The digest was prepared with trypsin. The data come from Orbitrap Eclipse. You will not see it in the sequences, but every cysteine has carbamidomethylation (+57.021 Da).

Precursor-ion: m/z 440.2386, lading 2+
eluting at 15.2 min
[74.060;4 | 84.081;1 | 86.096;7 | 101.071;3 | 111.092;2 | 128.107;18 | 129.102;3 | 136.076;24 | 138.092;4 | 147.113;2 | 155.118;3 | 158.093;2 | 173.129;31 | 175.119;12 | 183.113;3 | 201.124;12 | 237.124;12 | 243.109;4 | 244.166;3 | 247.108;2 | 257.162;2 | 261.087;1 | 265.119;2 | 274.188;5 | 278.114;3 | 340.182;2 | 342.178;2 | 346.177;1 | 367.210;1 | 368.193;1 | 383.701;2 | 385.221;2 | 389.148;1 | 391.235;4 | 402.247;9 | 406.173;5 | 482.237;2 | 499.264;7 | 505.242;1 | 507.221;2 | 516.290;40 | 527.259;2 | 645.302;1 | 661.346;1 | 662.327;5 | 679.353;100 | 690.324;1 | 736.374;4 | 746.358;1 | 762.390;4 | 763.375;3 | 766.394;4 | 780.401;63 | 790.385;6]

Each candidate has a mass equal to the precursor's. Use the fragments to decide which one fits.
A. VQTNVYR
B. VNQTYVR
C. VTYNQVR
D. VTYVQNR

C, namely VTYNQVR.

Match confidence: firm
Identified fragments:
74.060 T immonium
101.071 Q immonium
136.076 Y immonium
158.093 y1-17
173.129 a2
175.119 y1
183.113 b2-18
201.124 b2
237.124 int TY-28
243.109 int NQ
247.108 int TY-18
257.162 y2-17
265.119 int TY
274.188 y2
278.114 int YN
340.182 y5(2+)
342.178 int NQV
346.177 b3-18
385.221 y3-17
402.247 y3
406.173 int YNQ
499.264 y4-17
505.242 int YNQV
507.221 int TYNQ
516.290 y4
662.327 y5-17
679.353 y5
762.390 y6-18
763.375 y6-17
780.401 y6